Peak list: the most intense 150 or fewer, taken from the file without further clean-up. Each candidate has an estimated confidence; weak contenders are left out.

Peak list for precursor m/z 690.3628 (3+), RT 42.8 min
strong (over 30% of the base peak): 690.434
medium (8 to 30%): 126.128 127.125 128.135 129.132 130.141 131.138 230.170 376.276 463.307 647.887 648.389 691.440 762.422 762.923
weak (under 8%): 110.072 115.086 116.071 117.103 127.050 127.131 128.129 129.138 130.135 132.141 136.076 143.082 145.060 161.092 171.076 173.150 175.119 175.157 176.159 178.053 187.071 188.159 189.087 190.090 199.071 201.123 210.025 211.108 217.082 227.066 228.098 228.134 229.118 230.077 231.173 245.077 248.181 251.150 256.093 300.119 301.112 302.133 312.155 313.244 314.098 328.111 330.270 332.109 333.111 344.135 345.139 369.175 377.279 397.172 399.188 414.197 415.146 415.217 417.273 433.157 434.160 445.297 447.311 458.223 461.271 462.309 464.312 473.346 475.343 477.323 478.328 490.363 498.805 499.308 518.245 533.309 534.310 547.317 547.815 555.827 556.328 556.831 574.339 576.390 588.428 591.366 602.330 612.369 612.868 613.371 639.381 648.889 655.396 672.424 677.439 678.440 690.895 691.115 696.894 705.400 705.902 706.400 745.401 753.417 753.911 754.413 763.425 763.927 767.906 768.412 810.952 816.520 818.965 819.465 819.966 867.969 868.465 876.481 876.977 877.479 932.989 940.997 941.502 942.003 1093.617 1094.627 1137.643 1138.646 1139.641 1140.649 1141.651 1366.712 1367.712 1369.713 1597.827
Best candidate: TSEDINDALNYRTVTK[TMT6plex]
Probability correct: 0.99
Modifications: a TMT 6/10/11-plex tag on K16 | Chemical formula: C85[13C]4H146N23[15N]O32 | Calculated mass: 2068.0640 Da | Intensity explained: 61% | Precursor neutral mass: 2068.067 Da | Order not shown by the fragments: T1-S2
Peak labels: 376.276 (y1) | 477.323 (y2) | 576.390 (y3) | 677.439 (y4) | 417.273 (y5++) | 498.805 (y6++) | 555.827 (y7++) | 612.369 (y8++) | 647.887 (y9++) | 705.400 (y10++) | 762.422 (y11++) | 818.965 (y12++) | 876.481 (y13++) | 940.997 (y14++) | 189.087 (b2) | 433.157 (b4) | 816.520 (y5-NH3) | 1093.617 (y7-NH3) | 547.317 (y7-NH3++) | 696.894 (y10-NH3++) | 753.417 (y11-H2O++) | 753.911 (y11-NH3++) | 867.969 (y13-NH3++) | 171.076 (b2-H2O) | 300.119 (b3-H2O) | 415.146 (b4-H2O) | 161.092 (a2) | 187.071 (internal-DA) | 199.071 (internal-SE-H2O) | 201.123 (internal-TV) | 217.082 (internal-SE) | 227.066 (internal-ED-H2O) | 228.134 (internal-IN) | 229.118 (internal-DI) | 230.077 (internal-ND) | 245.077 (internal-ED) | 301.112 (internal-NDA) | 314.098 (internal-SED-H2O) | 332.109 (internal-SED) | 414.197 (internal-INDA) | 136.076 (Imm-Y) | 230.170 (intact tag) | 126.128 (tag reporter) | 127.125 (tag reporter) | 127.131 (tag reporter) | 128.129 (tag reporter) | 128.135 (tag reporter) | 129.132 (tag reporter) | 129.138 (tag reporter) | 130.135 (tag reporter) | 130.141 (tag reporter) | 131.138 (tag reporter) | 132.141 (tag reporter iso1) | 190.090 (b2 iso1) | 231.173 (intact tag iso1) | 333.111 (internal-SED iso1) | 377.279 (y1 iso1) | 434.160 (b4 iso1) | 478.328 (y2 iso1) | 499.308 (y6++ iso1) | 547.815 (y7-NH3++ iso1) | 556.328 (y7++ iso1) | 556.831 (y7++ iso2) | 612.868 (y8++ iso1) | 613.371 (y8++ iso2) | 648.389 (y9++ iso1) | 648.889 (y9++ iso2) | 678.440 (y4 iso1) | 705.902 (y10++ iso1) | 706.400 (y10++ iso2) | 754.413 (y11-NH3++ iso1) | 762.923 (y11++ iso1) | 763.425 (y11++ iso2) | 763.927 (y11++ iso3) | 819.465 (y12++ iso1) | 819.966 (y12++ iso2) | 868.465 (y13-NH3++ iso1) | 876.977 (y13++ iso1) | 877.479 (y13++ iso2) | 941.502 (y14++ iso1) | 942.003 (y14++ iso2) | 1094.627 (y7-NH3 iso1)

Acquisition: The protease here was trypsin.